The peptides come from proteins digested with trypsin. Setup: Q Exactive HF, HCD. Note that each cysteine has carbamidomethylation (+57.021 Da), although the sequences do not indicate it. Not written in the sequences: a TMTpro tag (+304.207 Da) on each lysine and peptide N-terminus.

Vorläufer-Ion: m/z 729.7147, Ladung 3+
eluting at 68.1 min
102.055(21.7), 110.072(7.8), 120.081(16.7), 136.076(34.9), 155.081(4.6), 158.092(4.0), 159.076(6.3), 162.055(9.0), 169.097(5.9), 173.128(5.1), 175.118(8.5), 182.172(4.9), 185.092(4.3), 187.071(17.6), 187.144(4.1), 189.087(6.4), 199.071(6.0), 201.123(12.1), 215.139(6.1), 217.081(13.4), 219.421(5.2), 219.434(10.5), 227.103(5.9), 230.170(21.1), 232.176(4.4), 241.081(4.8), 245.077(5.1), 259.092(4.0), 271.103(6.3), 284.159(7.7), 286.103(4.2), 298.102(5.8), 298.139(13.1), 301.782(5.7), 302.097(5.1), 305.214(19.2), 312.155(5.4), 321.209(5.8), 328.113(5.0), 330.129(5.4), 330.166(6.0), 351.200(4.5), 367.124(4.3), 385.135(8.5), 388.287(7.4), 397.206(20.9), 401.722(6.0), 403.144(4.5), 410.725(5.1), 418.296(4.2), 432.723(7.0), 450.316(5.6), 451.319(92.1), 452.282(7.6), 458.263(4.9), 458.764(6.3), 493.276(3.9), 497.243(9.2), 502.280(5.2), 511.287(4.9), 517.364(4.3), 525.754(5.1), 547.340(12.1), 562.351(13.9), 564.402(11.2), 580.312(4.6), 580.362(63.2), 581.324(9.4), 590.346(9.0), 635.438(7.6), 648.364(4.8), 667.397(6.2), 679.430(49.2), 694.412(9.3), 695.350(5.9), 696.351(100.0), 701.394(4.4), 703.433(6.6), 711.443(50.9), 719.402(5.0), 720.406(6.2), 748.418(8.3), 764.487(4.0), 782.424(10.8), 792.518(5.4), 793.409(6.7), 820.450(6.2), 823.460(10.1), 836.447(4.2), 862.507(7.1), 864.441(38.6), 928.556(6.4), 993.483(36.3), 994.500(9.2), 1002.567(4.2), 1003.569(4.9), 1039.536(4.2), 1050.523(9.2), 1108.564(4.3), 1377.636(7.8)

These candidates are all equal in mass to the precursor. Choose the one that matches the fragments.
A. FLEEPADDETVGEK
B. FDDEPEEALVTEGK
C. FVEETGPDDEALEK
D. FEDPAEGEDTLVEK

(D)
b and y ion matches: 5 for A, 2 for B, 4 for C and 10 for D.

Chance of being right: 99%
Fragment matches: 696.35 [b3], 451.32 [y1], 580.36 [y2], 679.43 [y3], 864.44 [b5], 993.48 [b6], 102.06 [imm. E], 305.21 [cleaved tag], 120.08 [imm. F], 562.35 [y2-H2O], 298.14 [int PAE], 581.32 [b2], 452.28 [b1], 793.41 [b4], 330.17 [int DTL], 792.52 [y4], 312.16 [int DTL-H2O], 302.10 [int GED], 403.14 [int GEDT], 836.45 [a5]